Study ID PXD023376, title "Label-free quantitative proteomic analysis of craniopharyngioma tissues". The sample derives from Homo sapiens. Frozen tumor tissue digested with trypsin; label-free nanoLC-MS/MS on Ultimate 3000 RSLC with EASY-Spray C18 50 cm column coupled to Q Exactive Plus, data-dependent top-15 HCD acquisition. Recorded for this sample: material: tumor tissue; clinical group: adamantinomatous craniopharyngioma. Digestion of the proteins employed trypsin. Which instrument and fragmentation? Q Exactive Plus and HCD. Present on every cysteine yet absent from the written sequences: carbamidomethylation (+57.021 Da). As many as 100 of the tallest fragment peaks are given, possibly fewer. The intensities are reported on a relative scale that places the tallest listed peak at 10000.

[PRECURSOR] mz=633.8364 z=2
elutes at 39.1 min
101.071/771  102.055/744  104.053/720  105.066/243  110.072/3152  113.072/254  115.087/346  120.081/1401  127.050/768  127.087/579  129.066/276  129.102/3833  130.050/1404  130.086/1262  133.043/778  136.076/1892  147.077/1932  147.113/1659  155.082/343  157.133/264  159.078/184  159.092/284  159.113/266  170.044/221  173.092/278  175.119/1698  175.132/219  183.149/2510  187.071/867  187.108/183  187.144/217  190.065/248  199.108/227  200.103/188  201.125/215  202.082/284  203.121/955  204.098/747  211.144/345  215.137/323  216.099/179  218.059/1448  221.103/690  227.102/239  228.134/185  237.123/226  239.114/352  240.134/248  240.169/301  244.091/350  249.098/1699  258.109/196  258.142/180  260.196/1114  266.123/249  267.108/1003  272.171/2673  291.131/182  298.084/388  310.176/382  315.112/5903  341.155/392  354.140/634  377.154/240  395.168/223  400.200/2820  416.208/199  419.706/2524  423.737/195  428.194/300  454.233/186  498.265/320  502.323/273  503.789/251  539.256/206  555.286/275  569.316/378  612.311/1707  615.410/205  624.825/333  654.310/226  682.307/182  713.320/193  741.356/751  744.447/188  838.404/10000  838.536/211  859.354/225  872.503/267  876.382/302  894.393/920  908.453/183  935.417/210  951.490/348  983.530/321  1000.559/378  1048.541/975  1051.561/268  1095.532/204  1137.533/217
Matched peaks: y1 (147.113), y2 (260.196), y4 (502.323), y5 (615.410), y6 (744.447), y7 (872.503), y8 (1000.559), y9++ (569.316), b2 (267.108), b3 (395.168), b7 (894.393), y1-H2O (129.102), y1-NH3 (130.086), y8-NH3 (983.530), b2-H2O (249.098), b3-H2O (377.154), b7-H2O (876.382), a1 (102.055), a2 (239.114), precursor-H2O++ (624.825), immonium Q (101.071), immonium H (110.072)
Peptide matches:
- EHQQELEILK (confidence 0.99)
Formula: C55H91N15O19; Monoisotopic mass: 1265.6616 Da; Mass error: -2.6 ppm; Intensity explained: 25%; Bond coverage: 9 of 9; Source protein: Golgin subfamily A member 4 (GOLGA4, Q13439); Taxon: Homo sapiens; Observed mass: 1265.658 Da; Order taken from the database: none